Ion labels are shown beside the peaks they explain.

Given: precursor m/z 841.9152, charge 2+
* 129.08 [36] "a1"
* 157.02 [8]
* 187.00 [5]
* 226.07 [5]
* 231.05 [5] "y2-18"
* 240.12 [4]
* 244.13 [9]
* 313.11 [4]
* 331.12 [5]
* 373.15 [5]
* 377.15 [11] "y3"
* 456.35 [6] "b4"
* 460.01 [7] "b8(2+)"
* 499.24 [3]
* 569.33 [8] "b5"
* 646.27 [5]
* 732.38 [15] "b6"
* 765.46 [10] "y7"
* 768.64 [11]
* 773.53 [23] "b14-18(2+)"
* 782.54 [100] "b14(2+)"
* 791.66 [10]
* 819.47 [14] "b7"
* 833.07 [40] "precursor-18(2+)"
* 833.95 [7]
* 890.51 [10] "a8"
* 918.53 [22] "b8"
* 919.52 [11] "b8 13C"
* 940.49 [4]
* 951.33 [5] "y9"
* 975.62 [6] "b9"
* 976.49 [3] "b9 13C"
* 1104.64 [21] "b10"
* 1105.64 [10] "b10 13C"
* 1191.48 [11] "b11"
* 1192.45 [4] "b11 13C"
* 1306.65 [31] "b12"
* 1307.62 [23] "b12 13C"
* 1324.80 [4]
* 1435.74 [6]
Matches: {"RLGELYSVGESDKET": "99%"}
Modifications: none | Calculated monoisotopic mass: 1681.8159 Da | Intensity explained: 82% | Bonds covered: 10 of 14 | Protein: Cadherin-8 (Cdh8, P97291) | Residues: 785-799 | Protein's organism: Mus musculus | Stretches of unproven order: R1-E4, K13-E14

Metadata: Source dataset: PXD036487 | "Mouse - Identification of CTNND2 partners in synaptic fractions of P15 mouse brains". In terms of species, the sample is from Mus musculus. The study seeks binding partners of the synaptic protein CTNND2 (delta-catenin) in developing synapses. Synaptic membrane fractions from postnatal day 15 mouse brains were immunoprecipitated with an anti-CTNND2 antibody or control rabbit IgG, and the bound proteins were identified by LC-MS/MS. Brain subcellular fractionation gave CHAPS-solubilised synaptic membranes; co-IP used anti-CTNND2 or IgG cross-linked to protein G magnetic beads; on-bead trypsin/LysC digestion; C18 StageTip desalting; LC-MS/MS on an Orbitrap Fusion. Recorded for this sample: strain: Swiss; material: brain synaptic membrane fraction; time: postnatal day 15. The digesting enzyme was trypsin. Tandem mass spectra were obtained on Orbitrap Fusion by means of HCD fragmentation. Fragment m/z values are accurate only to about 0.5.